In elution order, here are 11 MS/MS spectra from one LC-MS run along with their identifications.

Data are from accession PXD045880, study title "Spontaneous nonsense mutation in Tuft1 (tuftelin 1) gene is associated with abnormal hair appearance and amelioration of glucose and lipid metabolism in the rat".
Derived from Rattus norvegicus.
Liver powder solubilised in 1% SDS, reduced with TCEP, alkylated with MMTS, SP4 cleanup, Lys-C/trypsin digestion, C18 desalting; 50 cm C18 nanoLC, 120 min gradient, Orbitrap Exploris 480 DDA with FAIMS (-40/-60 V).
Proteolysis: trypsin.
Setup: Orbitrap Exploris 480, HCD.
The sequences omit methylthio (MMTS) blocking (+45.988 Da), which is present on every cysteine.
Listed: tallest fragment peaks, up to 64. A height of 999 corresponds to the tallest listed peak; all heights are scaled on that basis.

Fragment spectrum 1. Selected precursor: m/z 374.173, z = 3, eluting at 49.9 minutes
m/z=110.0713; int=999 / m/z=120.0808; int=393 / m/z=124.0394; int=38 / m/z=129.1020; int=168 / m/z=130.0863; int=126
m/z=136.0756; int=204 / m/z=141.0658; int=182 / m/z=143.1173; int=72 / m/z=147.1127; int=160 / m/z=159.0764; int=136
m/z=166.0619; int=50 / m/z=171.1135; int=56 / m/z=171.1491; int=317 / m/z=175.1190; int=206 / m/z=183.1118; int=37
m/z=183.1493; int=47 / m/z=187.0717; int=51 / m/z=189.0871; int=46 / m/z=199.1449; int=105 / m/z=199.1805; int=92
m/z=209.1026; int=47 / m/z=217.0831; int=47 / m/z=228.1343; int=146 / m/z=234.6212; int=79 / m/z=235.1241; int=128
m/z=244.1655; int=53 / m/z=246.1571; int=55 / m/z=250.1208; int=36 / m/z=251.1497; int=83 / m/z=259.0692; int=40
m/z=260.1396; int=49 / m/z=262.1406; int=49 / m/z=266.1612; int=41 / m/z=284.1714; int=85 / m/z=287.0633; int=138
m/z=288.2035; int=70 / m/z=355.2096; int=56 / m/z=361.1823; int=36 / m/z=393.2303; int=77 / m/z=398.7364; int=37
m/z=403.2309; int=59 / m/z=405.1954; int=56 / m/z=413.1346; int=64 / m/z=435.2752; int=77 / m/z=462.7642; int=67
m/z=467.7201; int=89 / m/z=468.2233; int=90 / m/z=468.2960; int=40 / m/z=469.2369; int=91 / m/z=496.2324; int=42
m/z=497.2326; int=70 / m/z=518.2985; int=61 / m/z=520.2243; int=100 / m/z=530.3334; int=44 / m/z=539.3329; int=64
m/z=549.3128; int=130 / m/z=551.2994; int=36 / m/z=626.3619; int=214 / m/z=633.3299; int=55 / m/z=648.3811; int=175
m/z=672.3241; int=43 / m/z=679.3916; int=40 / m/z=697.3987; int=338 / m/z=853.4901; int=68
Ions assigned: 110.0713 is immonium H | 120.0808 is immonium F | 159.0764 is a2 | 175.1190 is y1 | 187.0717 is b2 | 288.2035 is y2 | 393.2303 is y6²⁺ | 435.2752 is y3 | 467.7201 is y7²⁺ | 468.2233 is y7²⁺ iso1 | 549.3128 is y4 | 648.3811 is y5
Ranking: {"GECHVNFIR": "almost certain, 99%"}
Likely also present: VVAGVASALAHK, charge 3, m/z 374.89; its peaks: 147.1127 is y1 | 199.1449 is b2 | 284.1714 is y2 | 355.2096 is y3 | 468.2960 is y4 | 539.3329 is y5 | 626.3619 is y6 | 697.3987 is y7 | 853.4901 is y9

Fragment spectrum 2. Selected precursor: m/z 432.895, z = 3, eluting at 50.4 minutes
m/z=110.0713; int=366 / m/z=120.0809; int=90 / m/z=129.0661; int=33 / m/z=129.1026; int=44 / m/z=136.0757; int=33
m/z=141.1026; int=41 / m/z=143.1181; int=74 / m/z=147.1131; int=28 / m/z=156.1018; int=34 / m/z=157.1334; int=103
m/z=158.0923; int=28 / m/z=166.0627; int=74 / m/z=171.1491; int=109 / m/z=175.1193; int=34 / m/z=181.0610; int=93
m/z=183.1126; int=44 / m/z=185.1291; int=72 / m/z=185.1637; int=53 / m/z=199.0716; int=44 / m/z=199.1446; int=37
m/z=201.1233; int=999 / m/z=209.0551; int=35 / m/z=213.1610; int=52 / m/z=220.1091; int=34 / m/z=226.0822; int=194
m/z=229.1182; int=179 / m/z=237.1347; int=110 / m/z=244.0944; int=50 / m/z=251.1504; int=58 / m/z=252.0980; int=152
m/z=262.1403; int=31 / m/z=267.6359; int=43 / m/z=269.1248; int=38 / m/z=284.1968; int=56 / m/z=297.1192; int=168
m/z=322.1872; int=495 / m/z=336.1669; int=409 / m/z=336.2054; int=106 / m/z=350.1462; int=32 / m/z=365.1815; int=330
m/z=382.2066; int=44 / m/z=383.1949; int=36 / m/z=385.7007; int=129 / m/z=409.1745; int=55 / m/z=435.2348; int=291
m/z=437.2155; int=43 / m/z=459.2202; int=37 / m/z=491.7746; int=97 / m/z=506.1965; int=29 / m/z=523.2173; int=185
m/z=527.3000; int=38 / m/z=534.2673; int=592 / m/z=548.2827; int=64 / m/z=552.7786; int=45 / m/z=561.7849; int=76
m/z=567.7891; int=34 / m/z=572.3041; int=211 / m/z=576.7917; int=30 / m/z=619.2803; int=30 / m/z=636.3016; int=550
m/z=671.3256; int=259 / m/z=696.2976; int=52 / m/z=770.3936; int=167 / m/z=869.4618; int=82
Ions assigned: 110.0713 is immonium H | 120.0809 is immonium F | 157.1334 is int. AI-CO | 158.0923 is y1-NH3 | 171.1491 is int. VV-CO | 175.1193 is y1 | 185.1291 is int. AI | 185.1637 is int. IV-CO | 199.1446 is int. VV | 213.1610 is int. IV | 226.0822 is b2-H2O | 237.1347 is int. VH | 244.0944 is b2 | 267.6359 is y4²⁺ | 284.1968 is int. AIV | 297.1192 is b3-H2O | 322.1872 is y2 | 336.1669 is y5²⁺ | 336.2054 is int. VVH | 350.1462 is int. HPD | 382.2066 is b7²⁺ | 385.7007 is y6²⁺ | 435.2348 is y7²⁺ | 437.2155 is y3 | 491.7746 is y8²⁺ | 527.3000 is y9²⁺ | 534.2673 is y4 | 552.7786 is b10-H2O²⁺ | 561.7849 is b10²⁺ | 671.3256 is y5 | 770.3936 is y6 | 869.4618 is y7
Ranking: {"ENAIVVHPDFR": "almost certain, 99%"}

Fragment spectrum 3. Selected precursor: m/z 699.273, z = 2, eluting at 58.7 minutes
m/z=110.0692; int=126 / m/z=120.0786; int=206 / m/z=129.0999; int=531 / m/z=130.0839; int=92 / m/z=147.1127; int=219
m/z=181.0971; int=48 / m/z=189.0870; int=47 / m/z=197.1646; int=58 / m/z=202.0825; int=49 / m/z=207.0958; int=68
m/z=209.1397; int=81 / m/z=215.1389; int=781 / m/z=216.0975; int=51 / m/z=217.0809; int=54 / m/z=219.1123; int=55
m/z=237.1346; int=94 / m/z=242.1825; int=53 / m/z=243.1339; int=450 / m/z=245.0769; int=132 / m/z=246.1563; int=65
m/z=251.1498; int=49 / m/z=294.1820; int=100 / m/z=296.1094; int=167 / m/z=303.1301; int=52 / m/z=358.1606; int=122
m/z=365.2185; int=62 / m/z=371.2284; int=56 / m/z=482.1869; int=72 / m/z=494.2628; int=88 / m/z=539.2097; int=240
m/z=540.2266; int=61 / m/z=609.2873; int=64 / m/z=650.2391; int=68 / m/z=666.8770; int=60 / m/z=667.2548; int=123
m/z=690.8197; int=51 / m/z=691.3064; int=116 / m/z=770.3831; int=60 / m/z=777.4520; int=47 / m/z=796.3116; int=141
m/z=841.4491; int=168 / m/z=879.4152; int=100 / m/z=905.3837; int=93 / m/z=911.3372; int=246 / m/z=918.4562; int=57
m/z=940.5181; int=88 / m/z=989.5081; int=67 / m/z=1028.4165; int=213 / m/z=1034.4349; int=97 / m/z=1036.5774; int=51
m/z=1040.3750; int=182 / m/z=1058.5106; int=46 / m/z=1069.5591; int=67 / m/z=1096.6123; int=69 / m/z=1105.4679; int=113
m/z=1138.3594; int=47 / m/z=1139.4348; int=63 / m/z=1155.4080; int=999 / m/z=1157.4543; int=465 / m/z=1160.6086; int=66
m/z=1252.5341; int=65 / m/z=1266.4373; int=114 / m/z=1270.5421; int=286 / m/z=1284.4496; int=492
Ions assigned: 130.0839 is y1-NH3 | 147.1127 is y1 | 215.1389 is a2 | 217.0809 is int. ED-CO | 243.1339 is b2 | 245.0769 is int. ED | 296.1094 is y2 | 358.1606 is b3 | 482.1869 is y3 | 539.2097 is y4 | 650.2391 is y5-NH3 | 796.3116 is y6 | 911.3372 is y7 | 1040.3750 is y8 | 1155.4080 is y9 | 1266.4373 is y10-H2O | 1284.4496 is y10
Ranking: {"IEDEDEQGWCK": "almost certain, 99%"}

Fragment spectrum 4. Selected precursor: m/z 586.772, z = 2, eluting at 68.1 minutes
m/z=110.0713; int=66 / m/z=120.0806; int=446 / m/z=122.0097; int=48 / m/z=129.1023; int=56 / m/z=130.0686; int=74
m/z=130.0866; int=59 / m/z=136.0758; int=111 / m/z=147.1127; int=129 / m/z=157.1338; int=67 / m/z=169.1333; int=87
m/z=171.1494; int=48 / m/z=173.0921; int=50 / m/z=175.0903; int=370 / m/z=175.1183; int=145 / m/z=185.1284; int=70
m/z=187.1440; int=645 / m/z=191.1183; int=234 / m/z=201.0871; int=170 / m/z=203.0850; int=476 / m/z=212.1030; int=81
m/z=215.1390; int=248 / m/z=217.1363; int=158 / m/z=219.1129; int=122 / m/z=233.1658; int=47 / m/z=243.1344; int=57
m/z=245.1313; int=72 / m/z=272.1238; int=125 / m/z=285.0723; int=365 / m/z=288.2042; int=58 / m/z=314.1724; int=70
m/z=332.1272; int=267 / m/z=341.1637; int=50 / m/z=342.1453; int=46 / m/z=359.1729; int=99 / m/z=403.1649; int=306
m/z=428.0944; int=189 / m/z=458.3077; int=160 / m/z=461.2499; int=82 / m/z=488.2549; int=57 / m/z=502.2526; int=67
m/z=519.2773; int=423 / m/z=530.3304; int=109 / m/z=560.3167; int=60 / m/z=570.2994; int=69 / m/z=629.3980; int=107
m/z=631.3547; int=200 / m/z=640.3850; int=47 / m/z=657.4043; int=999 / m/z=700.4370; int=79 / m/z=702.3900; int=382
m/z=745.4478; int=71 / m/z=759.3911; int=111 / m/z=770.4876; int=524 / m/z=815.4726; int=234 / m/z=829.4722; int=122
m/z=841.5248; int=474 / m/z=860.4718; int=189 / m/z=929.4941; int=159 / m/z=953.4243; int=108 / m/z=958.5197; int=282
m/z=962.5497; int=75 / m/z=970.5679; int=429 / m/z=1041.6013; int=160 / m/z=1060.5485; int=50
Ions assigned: 122.0097 is a1 | 129.1023 is y1-H2O | 130.0866 is y1-NH3 | 136.0758 is immonium Y | 147.1127 is y1 | 285.0723 is a2 | 428.0944 is b3 | 502.2526 is y5-NH3 | 519.2773 is y5 | 745.4478 is y7 | 860.4718 is y8
Ranking: {"CYDLIPTSSK": "highly likely, 90%"}
Likely also present: TLEEAVGNIVK, charge 2, m/z 586.83; its peaks: 215.1390 is b2 | 530.3304 is y5 | 629.3980 is y6 | 700.4370 is y7 | 829.4722 is y8 | 958.5197 is y9

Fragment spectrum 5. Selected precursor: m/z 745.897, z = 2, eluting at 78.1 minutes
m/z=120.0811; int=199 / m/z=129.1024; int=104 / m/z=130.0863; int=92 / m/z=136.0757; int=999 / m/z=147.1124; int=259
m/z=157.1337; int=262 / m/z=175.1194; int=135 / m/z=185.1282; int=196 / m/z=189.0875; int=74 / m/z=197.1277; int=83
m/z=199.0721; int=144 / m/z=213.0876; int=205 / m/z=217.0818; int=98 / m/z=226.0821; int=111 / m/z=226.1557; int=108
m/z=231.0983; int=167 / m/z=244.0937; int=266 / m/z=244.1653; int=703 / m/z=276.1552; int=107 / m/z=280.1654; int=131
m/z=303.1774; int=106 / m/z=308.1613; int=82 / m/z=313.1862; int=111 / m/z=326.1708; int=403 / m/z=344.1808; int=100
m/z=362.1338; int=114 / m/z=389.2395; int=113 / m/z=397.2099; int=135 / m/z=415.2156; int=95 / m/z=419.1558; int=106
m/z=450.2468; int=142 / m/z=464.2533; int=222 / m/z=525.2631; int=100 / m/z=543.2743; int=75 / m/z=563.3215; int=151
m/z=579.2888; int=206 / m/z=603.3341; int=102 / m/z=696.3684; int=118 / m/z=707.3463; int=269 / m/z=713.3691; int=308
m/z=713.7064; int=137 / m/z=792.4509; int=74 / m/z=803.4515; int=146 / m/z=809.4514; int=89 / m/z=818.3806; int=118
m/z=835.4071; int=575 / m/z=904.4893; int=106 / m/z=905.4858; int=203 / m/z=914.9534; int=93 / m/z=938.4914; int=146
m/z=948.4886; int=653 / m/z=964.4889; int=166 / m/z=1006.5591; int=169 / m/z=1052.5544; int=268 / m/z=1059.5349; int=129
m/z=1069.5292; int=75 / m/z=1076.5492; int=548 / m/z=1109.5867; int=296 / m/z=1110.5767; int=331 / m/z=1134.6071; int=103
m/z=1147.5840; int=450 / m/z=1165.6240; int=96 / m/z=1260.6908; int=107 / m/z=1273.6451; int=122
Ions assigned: 129.1024 is y1-H2O | 130.0863 is y1-NH3 | 136.0757 is immonium Y | 147.1124 is y1 | 226.0821 is b2-H2O | 244.0937 is b2 | 276.1552 is y2 | 389.2395 is y3 | 1006.5591 is y8 | 1134.6071 is y9
Ranking: {"ENLQNYNLLLEK": "highly likely, 90%"}
Likely also present: ETLAQLQQEFQR, charge 2, m/z 745.89; its peaks: 175.1194 is y1 | 231.0983 is b2 | 303.1774 is y2 | 344.1808 is b3 | 415.2156 is b4 | 450.2468 is y3 | 543.2743 is b5 | 579.2888 is y4 | 707.3463 is y5 | 835.4071 is y6 | 948.4886 is y7 | 1076.5492 is y8 | 1147.5840 is y9

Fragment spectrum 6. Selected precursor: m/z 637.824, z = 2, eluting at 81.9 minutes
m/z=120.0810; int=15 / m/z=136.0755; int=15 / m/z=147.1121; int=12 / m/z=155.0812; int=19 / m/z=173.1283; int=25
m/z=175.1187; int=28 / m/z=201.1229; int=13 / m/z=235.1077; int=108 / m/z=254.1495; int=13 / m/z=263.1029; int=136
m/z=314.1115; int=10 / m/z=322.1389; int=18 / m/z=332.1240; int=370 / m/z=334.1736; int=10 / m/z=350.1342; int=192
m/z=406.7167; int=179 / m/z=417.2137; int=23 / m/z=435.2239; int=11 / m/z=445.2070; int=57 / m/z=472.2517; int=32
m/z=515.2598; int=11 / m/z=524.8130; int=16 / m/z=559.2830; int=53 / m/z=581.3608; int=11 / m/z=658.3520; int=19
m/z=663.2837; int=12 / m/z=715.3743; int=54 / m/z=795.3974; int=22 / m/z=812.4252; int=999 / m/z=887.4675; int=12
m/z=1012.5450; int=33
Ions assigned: 120.0810 is immonium F | 155.0812 is int. PG | 173.1283 is int. SI-CO | 175.1187 is y1 | 201.1229 is int. SI | 235.1077 is a2 | 254.1495 is int. PGV | 263.1029 is b2 | 322.1389 is a3 | 332.1240 is b3-H2O | 350.1342 is b3 | 406.7167 is y8²⁺ | 445.2070 is b4-H2O | 472.2517 is y4 | 559.2830 is y5 | 658.3520 is y6 | 715.3743 is y7 | 795.3974 is y8-NH3 | 812.4252 is y8 | 1012.5450 is y10
Ranking: {"DFSIPGVSPAER": "almost certain, 99%"}

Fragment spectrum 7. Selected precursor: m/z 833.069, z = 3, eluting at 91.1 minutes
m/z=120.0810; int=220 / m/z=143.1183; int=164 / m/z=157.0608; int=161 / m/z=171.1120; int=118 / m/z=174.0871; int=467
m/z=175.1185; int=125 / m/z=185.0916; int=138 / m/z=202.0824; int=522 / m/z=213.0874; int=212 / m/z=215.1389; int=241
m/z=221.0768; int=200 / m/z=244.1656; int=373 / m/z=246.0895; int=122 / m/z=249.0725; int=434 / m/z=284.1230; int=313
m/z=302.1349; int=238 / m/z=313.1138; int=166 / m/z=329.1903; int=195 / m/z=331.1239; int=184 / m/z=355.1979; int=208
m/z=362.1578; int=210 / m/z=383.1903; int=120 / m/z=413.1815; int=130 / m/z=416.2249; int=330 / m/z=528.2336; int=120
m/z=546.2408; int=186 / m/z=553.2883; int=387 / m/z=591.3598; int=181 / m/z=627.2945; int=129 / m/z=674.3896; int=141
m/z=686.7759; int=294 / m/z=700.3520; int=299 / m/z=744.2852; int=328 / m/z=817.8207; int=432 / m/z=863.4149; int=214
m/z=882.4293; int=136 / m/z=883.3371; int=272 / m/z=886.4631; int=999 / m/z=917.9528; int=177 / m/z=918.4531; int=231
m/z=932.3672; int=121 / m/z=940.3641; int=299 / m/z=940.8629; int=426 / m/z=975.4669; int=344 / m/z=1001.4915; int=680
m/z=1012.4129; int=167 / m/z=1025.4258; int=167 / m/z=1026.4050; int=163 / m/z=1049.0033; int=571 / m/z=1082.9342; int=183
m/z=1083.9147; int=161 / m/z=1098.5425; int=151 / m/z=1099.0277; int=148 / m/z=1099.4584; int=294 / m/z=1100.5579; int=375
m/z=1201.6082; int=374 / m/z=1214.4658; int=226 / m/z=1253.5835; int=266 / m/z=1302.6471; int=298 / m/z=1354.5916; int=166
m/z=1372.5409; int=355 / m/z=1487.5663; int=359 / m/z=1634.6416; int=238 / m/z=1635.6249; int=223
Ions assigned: 120.0810 is immonium F | 213.0874 is b2-H2O | 244.1656 is y2 | 284.1230 is b3-H2O | 302.1349 is b3 | 383.1903 is b4-H2O | 591.3598 is y5 | 882.4293 is y15²⁺ | 917.9528 is y16²⁺ | 918.4531 is y16²⁺ iso1 | 975.4669 is y17²⁺ | 1049.0033 is y18²⁺ | 1098.5425 is y19²⁺
Ranking: {"ETAVFDAVMICSGHHVYPHLPK": "highly likely, 90%"}

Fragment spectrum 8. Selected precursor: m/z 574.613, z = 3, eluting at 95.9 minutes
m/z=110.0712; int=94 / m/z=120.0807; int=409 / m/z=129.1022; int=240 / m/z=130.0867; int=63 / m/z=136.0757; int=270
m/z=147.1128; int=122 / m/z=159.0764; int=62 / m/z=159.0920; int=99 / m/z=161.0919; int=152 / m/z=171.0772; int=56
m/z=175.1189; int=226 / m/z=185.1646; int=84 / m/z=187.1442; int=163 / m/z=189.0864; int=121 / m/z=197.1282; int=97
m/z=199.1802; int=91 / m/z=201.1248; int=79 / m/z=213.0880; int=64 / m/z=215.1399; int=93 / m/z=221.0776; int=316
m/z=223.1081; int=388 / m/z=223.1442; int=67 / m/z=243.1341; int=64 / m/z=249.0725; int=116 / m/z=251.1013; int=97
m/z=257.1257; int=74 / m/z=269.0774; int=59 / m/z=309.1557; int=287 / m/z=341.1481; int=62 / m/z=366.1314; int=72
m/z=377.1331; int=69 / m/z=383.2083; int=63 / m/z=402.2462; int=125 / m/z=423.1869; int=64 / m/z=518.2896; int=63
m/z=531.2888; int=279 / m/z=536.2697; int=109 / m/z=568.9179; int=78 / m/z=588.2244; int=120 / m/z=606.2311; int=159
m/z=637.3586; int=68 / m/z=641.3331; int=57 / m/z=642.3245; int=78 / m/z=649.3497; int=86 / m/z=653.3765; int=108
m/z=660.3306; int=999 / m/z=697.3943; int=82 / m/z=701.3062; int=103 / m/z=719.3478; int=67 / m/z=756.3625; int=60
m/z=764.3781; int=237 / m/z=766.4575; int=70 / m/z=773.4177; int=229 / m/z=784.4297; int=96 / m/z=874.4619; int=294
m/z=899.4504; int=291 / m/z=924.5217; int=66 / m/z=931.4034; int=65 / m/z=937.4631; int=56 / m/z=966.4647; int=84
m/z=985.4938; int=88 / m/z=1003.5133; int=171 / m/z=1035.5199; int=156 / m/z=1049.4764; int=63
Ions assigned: 175.1189 is y1 | 221.0776 is a2 | 249.0725 is b2 | 377.1331 is b3 | 402.2462 is y3 | 531.2888 is y4 | 588.2244 is b5-H2O | 642.3245 is y5-H2O | 660.3306 is y5 | 701.3062 is b6-H2O | 773.4177 is y6 | 874.4619 is y7 | 931.4034 is b8-H2O | 985.4938 is y8-H2O | 1003.5133 is y8
Ranking: {"CVQQTIETIEENIR": "almost certain, 99%"}

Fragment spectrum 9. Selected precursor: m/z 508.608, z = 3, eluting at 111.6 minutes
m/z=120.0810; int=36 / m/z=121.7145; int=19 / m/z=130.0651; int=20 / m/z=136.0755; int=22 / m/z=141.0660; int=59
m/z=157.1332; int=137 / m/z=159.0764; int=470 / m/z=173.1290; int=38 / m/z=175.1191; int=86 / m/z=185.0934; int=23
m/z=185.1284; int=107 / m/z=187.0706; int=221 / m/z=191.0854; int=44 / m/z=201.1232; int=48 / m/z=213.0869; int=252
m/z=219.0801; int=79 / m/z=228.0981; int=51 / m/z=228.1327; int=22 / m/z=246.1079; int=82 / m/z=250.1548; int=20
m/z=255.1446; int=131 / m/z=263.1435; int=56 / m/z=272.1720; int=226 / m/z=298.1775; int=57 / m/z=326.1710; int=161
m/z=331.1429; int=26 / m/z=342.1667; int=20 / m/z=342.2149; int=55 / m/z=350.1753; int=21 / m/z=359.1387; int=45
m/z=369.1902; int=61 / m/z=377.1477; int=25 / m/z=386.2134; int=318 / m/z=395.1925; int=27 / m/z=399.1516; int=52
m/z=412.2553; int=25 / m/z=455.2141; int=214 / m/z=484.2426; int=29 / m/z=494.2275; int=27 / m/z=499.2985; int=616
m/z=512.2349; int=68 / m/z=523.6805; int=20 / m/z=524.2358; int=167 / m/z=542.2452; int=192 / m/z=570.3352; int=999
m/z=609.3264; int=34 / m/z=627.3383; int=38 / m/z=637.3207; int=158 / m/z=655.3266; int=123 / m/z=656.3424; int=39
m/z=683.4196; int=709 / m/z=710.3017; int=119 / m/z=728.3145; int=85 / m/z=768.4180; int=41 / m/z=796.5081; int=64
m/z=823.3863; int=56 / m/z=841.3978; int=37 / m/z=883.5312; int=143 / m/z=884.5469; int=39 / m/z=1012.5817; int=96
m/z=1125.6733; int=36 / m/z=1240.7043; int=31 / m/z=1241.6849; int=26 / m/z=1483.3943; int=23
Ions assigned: 157.1332 is int. LA-CO | 159.0764 is a2 | 173.1290 is int. SI-CO | 175.1191 is y1 | 185.0934 is int. PD-CO | 185.1284 is int. LA | 187.0706 is b2 | 201.1232 is int. SI | 213.0869 is int. PD | 228.1327 is int. LN | 250.1548 is y4²⁺ | 255.1446 is y2-NH3 | 272.1720 is y2 | 326.1710 is int. PDI | 342.2149 is y6²⁺ | 369.1902 is y3-NH3 | 386.2134 is y3 | 399.1516 is b4 | 412.2553 is int. LALN | 455.2141 is int. PDIE | 484.2426 is a5 | 494.2275 is b5-H2O | 499.2985 is y4 | 512.2349 is b5 | 542.2452 is int. PDIES | 570.3352 is y5 | 655.3266 is int. PDIESI | 683.4196 is y6 | 710.3017 is b7-H2O | 728.3145 is b7 | 796.5081 is y7 | 823.3863 is b8-H2O | 841.3978 is b8 | 883.5312 is y8 | 1012.5817 is y9 | 1125.6733 is y10 | 1240.7043 is y11
Ranking: {"DAPDIESILALNPR": "almost certain, 99%"}

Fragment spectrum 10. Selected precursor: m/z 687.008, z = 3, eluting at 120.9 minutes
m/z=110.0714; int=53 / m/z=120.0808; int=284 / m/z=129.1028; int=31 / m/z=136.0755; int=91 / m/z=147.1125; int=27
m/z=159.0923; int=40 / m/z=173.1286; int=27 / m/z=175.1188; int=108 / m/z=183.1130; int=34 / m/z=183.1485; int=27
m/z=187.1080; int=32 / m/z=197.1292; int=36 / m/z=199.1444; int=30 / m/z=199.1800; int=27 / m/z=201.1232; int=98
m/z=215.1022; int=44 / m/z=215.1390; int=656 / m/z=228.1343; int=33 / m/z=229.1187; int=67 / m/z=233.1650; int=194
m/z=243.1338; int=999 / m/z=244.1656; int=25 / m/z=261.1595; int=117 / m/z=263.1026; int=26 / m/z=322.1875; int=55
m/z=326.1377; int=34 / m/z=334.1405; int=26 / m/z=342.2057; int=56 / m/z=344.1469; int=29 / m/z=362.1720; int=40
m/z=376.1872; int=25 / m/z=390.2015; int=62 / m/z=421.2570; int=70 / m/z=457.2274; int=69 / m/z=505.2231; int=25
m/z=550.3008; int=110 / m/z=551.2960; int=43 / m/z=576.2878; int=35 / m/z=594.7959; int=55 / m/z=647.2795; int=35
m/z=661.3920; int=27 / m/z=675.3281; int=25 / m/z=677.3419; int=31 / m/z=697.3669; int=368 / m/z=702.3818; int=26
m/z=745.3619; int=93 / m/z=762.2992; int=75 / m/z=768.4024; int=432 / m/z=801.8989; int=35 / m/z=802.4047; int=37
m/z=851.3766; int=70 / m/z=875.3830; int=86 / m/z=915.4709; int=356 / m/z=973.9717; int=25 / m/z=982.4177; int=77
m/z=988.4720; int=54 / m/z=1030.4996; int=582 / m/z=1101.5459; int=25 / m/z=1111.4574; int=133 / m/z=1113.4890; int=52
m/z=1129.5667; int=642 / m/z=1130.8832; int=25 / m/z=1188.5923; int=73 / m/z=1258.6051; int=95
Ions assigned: 110.0714 is immonium H | 175.1188 is y1 | 201.1232 is a2 | 229.1187 is b2 | 326.1377 is b3-NH3 | 594.7959 is y10²⁺ | 647.2795 is y5 | 745.3619 is y13²⁺ | 762.2992 is y6 | 801.8989 is y14²⁺ | 802.4047 is y14²⁺ iso1 | 875.3830 is y7 | 988.4720 is y8 | 1101.5459 is y9 | 1188.5923 is y10
Ranking: {"LDNNLDSVSLLIDHVCSR": "highly likely, 90%"}
Likely also present: LEVDFAFEVFR, charge 2, m/z 686.36; its peaks: 243.1338 is b2 | 322.1875 is y2 | 421.2570 is y3 | 457.2274 is b4 | 550.3008 is y4 | 697.3669 is y5 | 768.4024 is y6 | 915.4709 is y7 | 1030.4996 is y8 | 1129.5667 is y9 | 1258.6051 is y10

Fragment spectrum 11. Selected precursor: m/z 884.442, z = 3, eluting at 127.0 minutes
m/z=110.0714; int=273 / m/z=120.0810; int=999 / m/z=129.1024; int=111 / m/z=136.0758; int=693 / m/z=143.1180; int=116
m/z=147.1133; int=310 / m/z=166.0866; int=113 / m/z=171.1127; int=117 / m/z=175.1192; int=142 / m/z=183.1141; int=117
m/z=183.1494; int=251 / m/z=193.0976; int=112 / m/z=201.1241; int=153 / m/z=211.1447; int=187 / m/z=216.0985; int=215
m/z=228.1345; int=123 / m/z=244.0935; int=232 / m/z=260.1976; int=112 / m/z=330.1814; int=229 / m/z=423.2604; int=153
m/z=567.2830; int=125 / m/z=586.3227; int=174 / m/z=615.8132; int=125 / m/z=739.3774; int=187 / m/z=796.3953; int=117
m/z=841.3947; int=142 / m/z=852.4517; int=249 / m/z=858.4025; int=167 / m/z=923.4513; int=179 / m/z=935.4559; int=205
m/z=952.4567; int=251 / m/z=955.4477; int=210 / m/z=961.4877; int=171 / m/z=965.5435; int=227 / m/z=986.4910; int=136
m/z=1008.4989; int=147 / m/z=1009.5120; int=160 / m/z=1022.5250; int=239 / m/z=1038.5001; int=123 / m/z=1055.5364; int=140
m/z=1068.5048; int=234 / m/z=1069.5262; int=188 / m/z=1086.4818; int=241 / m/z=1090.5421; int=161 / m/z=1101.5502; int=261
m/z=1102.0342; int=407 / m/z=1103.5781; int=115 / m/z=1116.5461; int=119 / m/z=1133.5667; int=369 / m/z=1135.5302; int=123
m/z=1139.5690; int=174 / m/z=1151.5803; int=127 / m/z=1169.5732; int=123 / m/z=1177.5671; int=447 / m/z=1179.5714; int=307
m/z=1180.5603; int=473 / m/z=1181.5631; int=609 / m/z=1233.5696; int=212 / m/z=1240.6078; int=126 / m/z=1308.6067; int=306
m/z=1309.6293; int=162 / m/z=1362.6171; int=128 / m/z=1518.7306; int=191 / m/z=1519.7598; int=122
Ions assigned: 110.0714 is immonium H | 129.1024 is y1-H2O | 136.0758 is immonium Y | 147.1133 is y1 | 171.1127 is a2 | 260.1976 is y2 | 423.2604 is y3 | 567.2830 is b10²⁺ | 586.3227 is y4 | 615.8132 is b11²⁺ | 961.4877 is y7 | 1090.5421 is y8 | 1102.0342 is y18²⁺ | 1116.5461 is b10-NH3 | 1133.5667 is b10 | 1177.5671 is y9 | 1308.6067 is y10 | 1518.7306 is y12
Ranking: {"TPHLVNLNEDPLMSECLLYYIK": "almost certain, 99%"}